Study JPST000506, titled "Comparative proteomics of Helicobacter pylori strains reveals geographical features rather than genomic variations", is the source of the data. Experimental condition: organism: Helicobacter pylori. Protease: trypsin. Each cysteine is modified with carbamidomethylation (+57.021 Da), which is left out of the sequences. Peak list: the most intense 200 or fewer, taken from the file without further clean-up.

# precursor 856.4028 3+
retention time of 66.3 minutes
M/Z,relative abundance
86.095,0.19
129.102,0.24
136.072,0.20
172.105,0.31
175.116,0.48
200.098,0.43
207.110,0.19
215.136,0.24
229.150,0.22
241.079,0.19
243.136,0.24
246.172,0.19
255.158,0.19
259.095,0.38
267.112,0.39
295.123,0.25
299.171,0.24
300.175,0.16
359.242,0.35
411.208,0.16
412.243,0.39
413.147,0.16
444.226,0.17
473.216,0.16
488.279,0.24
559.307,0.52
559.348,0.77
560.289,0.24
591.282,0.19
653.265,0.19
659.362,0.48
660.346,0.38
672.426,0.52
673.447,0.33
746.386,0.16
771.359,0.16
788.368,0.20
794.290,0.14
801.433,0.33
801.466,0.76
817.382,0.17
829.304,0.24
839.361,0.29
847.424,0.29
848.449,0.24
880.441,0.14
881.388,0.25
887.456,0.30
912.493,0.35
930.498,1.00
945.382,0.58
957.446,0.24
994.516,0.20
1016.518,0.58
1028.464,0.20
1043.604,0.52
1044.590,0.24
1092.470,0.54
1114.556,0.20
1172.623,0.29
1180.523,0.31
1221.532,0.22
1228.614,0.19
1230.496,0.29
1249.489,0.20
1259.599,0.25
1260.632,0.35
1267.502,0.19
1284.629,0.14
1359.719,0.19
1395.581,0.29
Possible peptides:
  M[Oxidation]FDSRYEFSSEELEEIAEIAR: fairly high
Modified residues: oxidation on M1
Molecular formula: C111H167N27O41S
Calculated mass: 2566.1533 Da
Mass error: +12.9 ppm
Matched intensity: 22%
Backbone bonds with an ion: 8 of 20
Protein: Oxygen-insensitive NADPH nitroreductase (rdxA, A0A1B4Z354)
Residues: 21-41
Organism: Helicobacter pylori
Order not shown by the fragments: M1-R5, Y6-E7, F8-E11, E12-L13, E15-A17, I19-A20
Interpreted peaks:
175.116: y1
359.242: y3
488.279: y4
801.433: y7
930.498: y8
1172.623: y10
653.265: b5
945.382: b7
912.493: y8-H2O
1284.629: y11-NH3
1249.489: b10-NH3
267.112: a2
86.095: imm. L/I